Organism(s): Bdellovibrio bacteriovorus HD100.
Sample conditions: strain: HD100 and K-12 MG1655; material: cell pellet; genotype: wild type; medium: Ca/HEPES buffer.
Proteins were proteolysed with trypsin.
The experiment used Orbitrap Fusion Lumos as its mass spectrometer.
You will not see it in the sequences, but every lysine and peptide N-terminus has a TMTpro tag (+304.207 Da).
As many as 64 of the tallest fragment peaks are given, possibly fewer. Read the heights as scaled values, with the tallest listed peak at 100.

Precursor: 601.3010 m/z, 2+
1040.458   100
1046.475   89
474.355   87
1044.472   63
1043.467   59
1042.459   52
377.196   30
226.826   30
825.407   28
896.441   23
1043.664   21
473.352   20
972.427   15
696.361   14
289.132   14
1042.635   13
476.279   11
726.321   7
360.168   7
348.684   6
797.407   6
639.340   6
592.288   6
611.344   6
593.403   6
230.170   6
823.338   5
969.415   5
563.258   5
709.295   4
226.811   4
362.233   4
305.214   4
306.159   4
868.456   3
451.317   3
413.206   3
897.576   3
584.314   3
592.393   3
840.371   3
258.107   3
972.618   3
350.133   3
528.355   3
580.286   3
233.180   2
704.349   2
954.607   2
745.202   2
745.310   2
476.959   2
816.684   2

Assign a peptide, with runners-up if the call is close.
* GNYGEAMR: 0.99

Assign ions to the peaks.
- 306.159: y2 +MR
- 377.196: y3 +A
- 563.258: y5 +GE
- 726.321: y6 +Y
- 840.371: y7 +N
- 362.233: b1 +G
- 476.279: b2 +N
- 639.340: b3 +Y
- 696.361: b4 +G
- 825.407: b5 +E
- 896.441: b6 +A
- 289.132: y2-NH3
- 360.168: y3-NH3
- 709.295: y6-NH3
- 823.338: y7-NH3
- 611.344: a3
- 797.407: a5
- 592.288: prec-H2O++
- 258.107: int GEA
- 350.133: int YGE
- 305.214: whole tag

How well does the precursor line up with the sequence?
The calculated m/z comes out at 601.3014, for an error of -0.6 ppm.

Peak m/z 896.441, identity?
The signal at m/z 896.441 corresponds to b6, namely the first 6 residues (GNYGEA), charge 1+.